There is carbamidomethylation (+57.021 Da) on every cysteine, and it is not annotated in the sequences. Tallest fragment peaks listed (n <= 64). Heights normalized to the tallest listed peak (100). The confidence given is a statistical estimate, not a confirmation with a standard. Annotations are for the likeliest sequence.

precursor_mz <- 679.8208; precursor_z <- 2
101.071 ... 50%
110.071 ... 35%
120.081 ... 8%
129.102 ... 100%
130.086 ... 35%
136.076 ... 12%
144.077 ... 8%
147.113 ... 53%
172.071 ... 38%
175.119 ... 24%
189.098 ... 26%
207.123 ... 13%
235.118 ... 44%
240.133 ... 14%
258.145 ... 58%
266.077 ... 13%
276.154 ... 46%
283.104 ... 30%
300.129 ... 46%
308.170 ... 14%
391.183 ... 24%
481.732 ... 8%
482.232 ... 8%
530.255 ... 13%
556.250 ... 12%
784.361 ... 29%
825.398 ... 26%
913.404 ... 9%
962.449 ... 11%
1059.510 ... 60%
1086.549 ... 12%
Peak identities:
147.113 → y1
276.154 → y2
391.183 → y3
825.398 → y7
962.449 → y8
481.732 → y8^2+
1059.510 → y9
530.255 → y9^2+
172.071 → b2
300.129 → b3
129.102 → y1-H2O
130.086 → y1-NH3
258.145 → y2-H2O
283.104 → b3-NH3
144.077 → a2
207.123 → int PH-CO
235.118 → int PH
556.250 → int PHSYA
101.071 → immonium Q
110.071 → immonium H
136.076 → immonium Y
482.232 → y8^2+ isotope
Proposed peptide: NGQPHSYAIDEK
Confidence in the match: 99%
Chemical formula: C58H87N17O21
Cleavages seen: 7 of 11
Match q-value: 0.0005
Residues whose order the peaks leave open: N1-G2, S6-I9

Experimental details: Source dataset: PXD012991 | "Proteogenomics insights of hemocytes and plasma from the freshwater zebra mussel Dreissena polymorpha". The sample is from Dreissena polymorpha. Proteogenomic study of zebra mussel hemolymph combining RNA-seq-derived protein databases with shotgun proteomics to discover immune proteins in hemocytes and plasma. Four hemolymph-derived protein samples were analysed. The proteins had been digested by trypsin. Spectrometer: Q Exactive.